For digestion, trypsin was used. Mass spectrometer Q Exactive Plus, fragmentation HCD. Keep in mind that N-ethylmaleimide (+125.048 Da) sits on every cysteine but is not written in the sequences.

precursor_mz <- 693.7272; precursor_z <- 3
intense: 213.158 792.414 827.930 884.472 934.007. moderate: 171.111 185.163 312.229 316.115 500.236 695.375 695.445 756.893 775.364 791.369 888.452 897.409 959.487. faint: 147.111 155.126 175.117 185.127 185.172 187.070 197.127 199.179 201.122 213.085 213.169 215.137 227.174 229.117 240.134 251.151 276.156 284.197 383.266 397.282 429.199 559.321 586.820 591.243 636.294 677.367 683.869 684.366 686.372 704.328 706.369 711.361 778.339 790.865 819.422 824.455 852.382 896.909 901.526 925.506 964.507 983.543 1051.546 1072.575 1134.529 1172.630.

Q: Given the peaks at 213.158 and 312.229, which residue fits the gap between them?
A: A difference of 99.071 is observed; it matches valine (V), residue mass 99.068.

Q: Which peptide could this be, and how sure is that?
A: IVVLAATNRPQELDEAALR
Estimated confidence: 99%

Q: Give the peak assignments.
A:
175.12: y1
185.16: a2
201.12: LD-CO internal
213.16: b2
229.12: LD internal
284.20: VLA internal
312.23: b3
316.12: DEA internal
383.27: VVLA internal
429.20: LDEA internal
559.32: y5
706.37: y12²⁺
756.89: y13²⁺
792.41: y14²⁺
819.42: y15-NH3²⁺
827.93: y15²⁺
884.47: y16²⁺
934.01: y17²⁺
983.54: y18²⁺

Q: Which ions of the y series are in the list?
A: y1, y5, y12, y13, y14, y15, y16, y17 and y18.